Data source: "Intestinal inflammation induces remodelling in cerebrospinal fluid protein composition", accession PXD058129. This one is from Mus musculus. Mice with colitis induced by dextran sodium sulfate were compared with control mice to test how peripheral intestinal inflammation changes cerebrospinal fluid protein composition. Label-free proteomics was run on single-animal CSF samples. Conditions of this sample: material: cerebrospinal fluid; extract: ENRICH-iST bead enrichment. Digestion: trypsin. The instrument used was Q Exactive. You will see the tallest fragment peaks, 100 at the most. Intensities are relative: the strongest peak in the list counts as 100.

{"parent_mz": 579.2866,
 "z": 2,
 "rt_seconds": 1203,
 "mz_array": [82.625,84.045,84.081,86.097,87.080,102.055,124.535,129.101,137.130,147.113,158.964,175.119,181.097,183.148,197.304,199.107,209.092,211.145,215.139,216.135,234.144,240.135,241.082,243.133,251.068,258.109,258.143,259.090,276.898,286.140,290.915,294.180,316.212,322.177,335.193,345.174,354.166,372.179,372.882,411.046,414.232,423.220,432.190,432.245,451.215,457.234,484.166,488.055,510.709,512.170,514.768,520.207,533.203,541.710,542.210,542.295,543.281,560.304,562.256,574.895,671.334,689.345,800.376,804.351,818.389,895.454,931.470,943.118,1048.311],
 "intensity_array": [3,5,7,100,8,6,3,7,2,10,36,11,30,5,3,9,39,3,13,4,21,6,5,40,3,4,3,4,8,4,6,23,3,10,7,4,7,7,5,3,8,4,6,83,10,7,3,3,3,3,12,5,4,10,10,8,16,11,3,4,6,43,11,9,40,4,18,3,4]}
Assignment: EPLEEQPTSK
Estimated confidence: very high
Other contenders: none
Mods: none
Elemental formula: C49H80N12O20
Theoretical neutral mass: 1156.5612 Da
Mass error: -2.2 ppm
Bonds covered: 9 of 9
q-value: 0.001
Protein match: SPARC-like protein 1 (Sparcl1, P70663)
Location: 223-232
Taxon: Mus musculus
Annotation:
ion	m/z
immonium E-H2O	84.045
immonium K-NH3	84.081
immonium L/I	86.097
a1	102.055
y1-H2O	129.101
y1	147.113
int PL-CO	183.148
a2	199.107
b2-H2O	209.092
int PL	211.145
int LE-CO	215.139
y2-H2O	216.135
y2	234.144
int EE-H2O	241.082
int LE	243.133
int EQ	258.109
int EE	259.090
int PTS	286.140
b3-H2O	322.177
y3	335.193
y6++	345.174
int LEE-H2O	354.166
int LEE	372.179
y4-H2O	414.232
y4	432.245
b4-H2O	451.215
y8-H2O++	457.234
y9++	514.768
y5-H2O	542.295
y5-NH3	543.281
y5	560.304
y6-H2O	671.334
y6	689.345
y7-H2O	800.376
y7	818.389
y8	931.470